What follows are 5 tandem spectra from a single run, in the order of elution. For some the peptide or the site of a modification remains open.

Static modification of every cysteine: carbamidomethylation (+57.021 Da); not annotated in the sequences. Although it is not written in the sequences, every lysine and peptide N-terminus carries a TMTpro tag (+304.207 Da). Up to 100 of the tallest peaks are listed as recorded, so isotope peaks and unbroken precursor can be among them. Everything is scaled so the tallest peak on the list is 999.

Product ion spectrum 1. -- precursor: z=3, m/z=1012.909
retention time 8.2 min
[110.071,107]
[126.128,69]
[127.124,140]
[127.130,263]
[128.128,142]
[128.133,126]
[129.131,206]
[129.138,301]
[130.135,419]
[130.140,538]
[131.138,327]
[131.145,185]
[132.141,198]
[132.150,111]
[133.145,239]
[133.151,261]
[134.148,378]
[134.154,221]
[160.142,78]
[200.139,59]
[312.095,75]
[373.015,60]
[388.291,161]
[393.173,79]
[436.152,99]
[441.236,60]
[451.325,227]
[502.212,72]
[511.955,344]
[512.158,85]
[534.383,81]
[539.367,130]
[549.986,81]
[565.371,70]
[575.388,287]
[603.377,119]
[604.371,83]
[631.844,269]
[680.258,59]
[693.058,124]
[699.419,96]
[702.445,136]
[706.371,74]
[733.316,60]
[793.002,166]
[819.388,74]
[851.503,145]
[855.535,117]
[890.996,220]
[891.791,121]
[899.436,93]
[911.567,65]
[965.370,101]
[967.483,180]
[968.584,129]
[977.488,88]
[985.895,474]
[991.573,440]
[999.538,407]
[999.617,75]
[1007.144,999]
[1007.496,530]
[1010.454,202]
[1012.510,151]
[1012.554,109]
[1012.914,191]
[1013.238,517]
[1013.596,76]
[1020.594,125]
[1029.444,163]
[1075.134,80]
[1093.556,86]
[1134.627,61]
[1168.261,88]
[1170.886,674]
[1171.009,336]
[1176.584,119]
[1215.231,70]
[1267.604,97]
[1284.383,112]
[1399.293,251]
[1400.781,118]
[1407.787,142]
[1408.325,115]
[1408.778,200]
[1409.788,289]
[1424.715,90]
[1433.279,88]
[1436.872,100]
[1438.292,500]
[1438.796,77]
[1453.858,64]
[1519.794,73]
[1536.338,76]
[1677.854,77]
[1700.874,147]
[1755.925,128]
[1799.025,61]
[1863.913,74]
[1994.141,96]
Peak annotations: [(110.071, "Imm-H"), (126.128, "reporter ion"), (127.124, "reporter ion"), (127.130, "reporter ion"), (128.128, "reporter ion"), (128.133, "reporter ion"), (129.131, "reporter ion"), (129.138, "reporter ion"), (130.135, "reporter ion"), (130.140, "reporter ion"), (131.138, "reporter ion"), (131.145, "reporter ion"), (132.141, "reporter ion"), (132.150, "reporter ion"), (133.145, "reporter ion"), (133.151, "reporter ion"), (134.148, "reporter ion"), (134.154, "reporter ion"), (451.325, "y1"), (565.371, "y2"), (575.388, "a3"), (603.377, "b3"), (702.445, "b4"), (855.535, "b10++"), (991.573, "p-CH4SO+++"), (1012.914, "p+++"), (1134.627, "y7-CH4SO"), (1424.715, "y9")]
Possible sequences:
* QGIVHLDLKPENIM(ox)CVNK [0.90]
Modifications: oxidation on M14; Formula: C115[13C]21H229N29[15N]6O37S2; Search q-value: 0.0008; Taxon: Homo sapiens

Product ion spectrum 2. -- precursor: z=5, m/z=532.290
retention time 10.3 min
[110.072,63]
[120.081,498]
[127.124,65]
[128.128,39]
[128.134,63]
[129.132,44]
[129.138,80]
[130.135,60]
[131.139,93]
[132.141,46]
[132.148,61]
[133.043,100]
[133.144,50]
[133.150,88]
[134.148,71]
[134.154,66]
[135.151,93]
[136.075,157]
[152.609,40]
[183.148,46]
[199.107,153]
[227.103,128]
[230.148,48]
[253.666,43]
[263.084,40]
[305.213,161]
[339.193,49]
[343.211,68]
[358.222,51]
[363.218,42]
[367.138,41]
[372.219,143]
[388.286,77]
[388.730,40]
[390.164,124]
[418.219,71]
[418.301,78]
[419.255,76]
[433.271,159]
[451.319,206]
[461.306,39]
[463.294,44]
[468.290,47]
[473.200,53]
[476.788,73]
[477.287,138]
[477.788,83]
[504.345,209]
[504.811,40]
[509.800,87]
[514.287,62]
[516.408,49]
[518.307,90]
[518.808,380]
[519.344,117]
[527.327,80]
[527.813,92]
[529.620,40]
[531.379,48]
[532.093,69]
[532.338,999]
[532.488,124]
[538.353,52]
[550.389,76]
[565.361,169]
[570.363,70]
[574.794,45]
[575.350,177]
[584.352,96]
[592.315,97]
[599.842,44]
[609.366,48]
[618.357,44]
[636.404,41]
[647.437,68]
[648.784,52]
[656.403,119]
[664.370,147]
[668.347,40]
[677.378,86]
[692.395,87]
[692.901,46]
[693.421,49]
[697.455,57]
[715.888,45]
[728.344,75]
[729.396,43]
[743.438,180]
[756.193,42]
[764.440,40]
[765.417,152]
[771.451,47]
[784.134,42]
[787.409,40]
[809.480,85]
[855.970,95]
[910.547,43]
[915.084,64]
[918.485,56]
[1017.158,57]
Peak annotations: [(110.072, "Imm-H"), (120.081, "Imm-F"), (127.124, "reporter ion"), (128.128, "reporter ion"), (128.134, "reporter ion"), (129.132, "reporter ion"), (129.138, "reporter ion"), (130.135, "reporter ion"), (131.139, "reporter ion"), (132.141, "reporter ion"), (132.148, "reporter ion"), (133.043, "Imm-C(cam)"), (133.144, "reporter ion"), (133.150, "reporter ion"), (134.148, "reporter ion"), (134.154, "reporter ion"), (135.151, "reporter ion"), (136.075, "Imm-Y"), (199.107, "internal-PE-CO"), (227.103, "internal-PE"), (305.213, "cleaved tag"), (363.218, "b4-H2O++"), (372.219, "b4++"), (388.730, "y5-H2O++"), (390.164, "internal-PEY"), (418.301, "b1"), (451.319, "y1"), (468.290, "b6-H2O++"), (477.287, "b6++"), (477.788, "b6++ isotope"), (518.808, "b7-H2O++"), (519.344, "b2"), (527.813, "b7++"), (565.361, "y2"), (575.350, "b8-H2O++"), (584.352, "b8++"), (592.315, "y8++"), (636.404, "y3"), (656.403, "b3"), (664.370, "b9++"), (693.421, "y4"), (743.438, "b4")]
Possible sequences:
* ITHSPLTICFPEYTGANK [0.99]
Modifications: only the fixed ones; Formula: C108[13C]14H191N25[15N]4O34S; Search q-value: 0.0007; Taxon: Homo sapiens

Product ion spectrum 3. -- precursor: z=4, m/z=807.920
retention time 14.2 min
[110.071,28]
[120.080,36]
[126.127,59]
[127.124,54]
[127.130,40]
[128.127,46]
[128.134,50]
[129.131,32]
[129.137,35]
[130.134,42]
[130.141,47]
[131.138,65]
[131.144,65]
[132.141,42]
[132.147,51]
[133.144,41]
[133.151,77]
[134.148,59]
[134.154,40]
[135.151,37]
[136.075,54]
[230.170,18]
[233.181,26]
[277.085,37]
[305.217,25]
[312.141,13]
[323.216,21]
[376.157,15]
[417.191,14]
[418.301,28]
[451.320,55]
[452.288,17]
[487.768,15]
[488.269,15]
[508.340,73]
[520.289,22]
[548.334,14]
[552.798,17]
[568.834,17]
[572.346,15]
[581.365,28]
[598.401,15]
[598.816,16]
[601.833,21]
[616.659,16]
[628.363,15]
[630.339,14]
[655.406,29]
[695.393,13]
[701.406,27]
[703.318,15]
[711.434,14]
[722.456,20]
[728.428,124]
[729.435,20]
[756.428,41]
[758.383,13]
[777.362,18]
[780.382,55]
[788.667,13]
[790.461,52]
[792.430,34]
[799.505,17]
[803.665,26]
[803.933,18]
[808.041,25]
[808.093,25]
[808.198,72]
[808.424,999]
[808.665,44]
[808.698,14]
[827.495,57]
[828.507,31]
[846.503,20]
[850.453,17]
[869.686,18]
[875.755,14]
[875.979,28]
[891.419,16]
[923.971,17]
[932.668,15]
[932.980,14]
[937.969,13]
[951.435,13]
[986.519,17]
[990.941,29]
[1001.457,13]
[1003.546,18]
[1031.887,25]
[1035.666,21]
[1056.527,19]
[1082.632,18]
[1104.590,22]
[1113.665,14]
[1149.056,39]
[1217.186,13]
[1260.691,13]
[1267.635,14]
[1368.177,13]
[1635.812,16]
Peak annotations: [(110.071, "Imm-H"), (120.080, "Imm-F"), (126.127, "reporter ion"), (127.124, "reporter ion"), (127.130, "reporter ion"), (128.127, "reporter ion"), (128.134, "reporter ion"), (129.131, "reporter ion"), (129.137, "reporter ion"), (130.134, "reporter ion"), (130.141, "reporter ion"), (131.138, "reporter ion"), (131.144, "reporter ion"), (132.141, "reporter ion"), (132.147, "reporter ion"), (133.144, "reporter ion"), (133.151, "reporter ion"), (134.148, "reporter ion"), (134.154, "reporter ion"), (135.151, "reporter ion"), (136.075, "Imm-Y"), (305.217, "cleaved tag"), (418.301, "b1"), (451.320, "y1"), (508.340, "y2"), (581.365, "b2"), (728.428, "b3"), (729.435, "b3 isotope"), (799.505, "a4"), (803.665, "p-NH3++++"), (827.495, "b4"), (846.503, "y5-NH3"), (923.971, "y14-NH3++"), (1113.665, "y7")]
Possible sequences:
* LYFVM(ox)EYVNGGDLMYHIQQVGK [0.75]
* LYFVMEYVNGGDLM(ox)YHIQQVGK [0.15]
Localization is not certain.
Taxon: Homo sapiens

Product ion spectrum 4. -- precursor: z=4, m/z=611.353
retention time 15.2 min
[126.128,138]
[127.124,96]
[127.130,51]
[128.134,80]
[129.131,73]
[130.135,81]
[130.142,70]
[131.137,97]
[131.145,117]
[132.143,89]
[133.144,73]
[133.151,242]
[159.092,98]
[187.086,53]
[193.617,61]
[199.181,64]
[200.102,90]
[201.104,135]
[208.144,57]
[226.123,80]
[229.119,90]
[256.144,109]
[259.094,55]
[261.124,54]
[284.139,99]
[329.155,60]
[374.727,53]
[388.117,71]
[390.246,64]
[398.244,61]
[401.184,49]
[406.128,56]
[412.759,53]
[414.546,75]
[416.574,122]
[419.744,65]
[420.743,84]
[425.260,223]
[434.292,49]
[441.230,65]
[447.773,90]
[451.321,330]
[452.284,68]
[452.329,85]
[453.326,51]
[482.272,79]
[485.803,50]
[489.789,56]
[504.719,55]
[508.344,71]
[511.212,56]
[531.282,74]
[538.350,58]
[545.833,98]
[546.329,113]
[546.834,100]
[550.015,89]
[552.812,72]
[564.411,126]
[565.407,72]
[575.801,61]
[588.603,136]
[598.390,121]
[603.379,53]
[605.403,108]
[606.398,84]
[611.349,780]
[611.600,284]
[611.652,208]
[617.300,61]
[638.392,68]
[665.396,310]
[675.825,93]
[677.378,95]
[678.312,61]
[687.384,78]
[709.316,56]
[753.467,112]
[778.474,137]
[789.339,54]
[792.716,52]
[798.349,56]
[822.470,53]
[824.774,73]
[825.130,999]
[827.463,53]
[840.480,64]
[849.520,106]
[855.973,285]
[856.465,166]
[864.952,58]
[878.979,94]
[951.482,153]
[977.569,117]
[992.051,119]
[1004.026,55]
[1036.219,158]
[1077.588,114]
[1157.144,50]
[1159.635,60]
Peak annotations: [(126.128, "reporter ion"), (127.124, "reporter ion"), (127.130, "reporter ion"), (128.134, "reporter ion"), (129.131, "reporter ion"), (130.135, "reporter ion"), (130.142, "reporter ion"), (131.137, "reporter ion"), (131.145, "reporter ion"), (132.143, "reporter ion"), (133.144, "reporter ion"), (133.151, "reporter ion"), (420.743, "y4++"), (434.292, "y1-NH3"), (451.321, "y1"), (452.284, "b1"), (564.411, "y2"), (575.801, "y7-H2O++"), (611.349, "p++++"), (611.600, "p++++ isotope"), (665.396, "b4"), (778.474, "b5"), (822.470, "y4-H2O"), (840.480, "y4"), (849.520, "b6"), (977.569, "b7")]
Possible sequences:
* FVGGIAQIIAAQEEM(ox)LK [0.99]
Modifications: oxidation on M15; Formula: C98[13C]14H186N22[15N]4O31S; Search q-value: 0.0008; Taxon: Homo sapiens

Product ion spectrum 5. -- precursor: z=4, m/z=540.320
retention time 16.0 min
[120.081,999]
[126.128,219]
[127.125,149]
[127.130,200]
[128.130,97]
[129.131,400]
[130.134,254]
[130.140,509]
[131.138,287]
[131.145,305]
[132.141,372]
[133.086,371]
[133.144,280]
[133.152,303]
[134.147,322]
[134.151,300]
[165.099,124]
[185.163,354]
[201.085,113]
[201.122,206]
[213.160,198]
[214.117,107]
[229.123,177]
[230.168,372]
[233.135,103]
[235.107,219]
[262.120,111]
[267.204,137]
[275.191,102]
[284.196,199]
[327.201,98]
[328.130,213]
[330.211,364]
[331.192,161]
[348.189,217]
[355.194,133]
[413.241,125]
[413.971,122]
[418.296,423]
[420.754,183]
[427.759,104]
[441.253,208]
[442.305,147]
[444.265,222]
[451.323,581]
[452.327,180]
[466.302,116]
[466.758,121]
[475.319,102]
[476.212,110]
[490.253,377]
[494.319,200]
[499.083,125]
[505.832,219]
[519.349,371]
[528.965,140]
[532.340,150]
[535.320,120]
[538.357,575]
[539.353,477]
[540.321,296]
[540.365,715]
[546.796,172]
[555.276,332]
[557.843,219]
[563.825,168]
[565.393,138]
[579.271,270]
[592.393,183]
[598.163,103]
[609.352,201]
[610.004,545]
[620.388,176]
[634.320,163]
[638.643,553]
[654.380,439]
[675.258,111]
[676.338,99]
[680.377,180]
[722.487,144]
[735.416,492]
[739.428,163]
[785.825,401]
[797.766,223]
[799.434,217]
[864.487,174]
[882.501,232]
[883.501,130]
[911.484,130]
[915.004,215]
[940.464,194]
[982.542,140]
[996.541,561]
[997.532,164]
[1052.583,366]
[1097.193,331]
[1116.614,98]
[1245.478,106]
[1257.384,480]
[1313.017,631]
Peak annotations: [(120.081, "Imm-F"), (126.128, "reporter ion"), (127.125, "reporter ion"), (127.130, "reporter ion"), (128.130, "reporter ion"), (129.131, "reporter ion"), (130.134, "reporter ion"), (130.140, "reporter ion"), (131.138, "reporter ion"), (131.145, "reporter ion"), (132.141, "reporter ion"), (133.144, "reporter ion"), (133.152, "reporter ion"), (134.147, "reporter ion"), (134.151, "reporter ion"), (413.241, "internal-IVEA"), (418.296, "b1"), (451.323, "y1"), (452.327, "y1 isotope"), (519.349, "b2"), (532.340, "y7++"), (538.357, "y2"), (540.321, "p++++"), (592.393, "a3"), (620.388, "b3"), (722.487, "y4"), (735.416, "b4"), (864.487, "b5-H2O"), (882.501, "b5"), (883.501, "b5 isotope"), (996.541, "b6")]
Possible sequences:
* LTTDFNVIVEALSK [0.99]
Modifications: only the fixed ones; Formula: C86[13C]14H166N18[15N]4O29; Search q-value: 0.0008; Taxon: Homo sapiens

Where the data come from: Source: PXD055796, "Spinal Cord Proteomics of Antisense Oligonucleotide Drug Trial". The origin of the sample is Homo sapiens. Post-mortem spinal cord tissue from C9orf72 ALS patients treated with the antisense oligonucleotide BIIB078, untreated C9orf72 ALS cases and controls was profiled by global proteomics to assess target engagement and proteome changes. Samples were TMT-multiplexed in two batches, each fractionated offline by high-pH reversed-phase chromatography. Conditions of this sample: run type: fraction series; material: spinal cord tissue; extract: high-pH reversed-phase peptide fraction; fraction: 24. Proteolysis: trypsin. Mass spectrometer: Orbitrap Astral. Fragmentation method: HCD.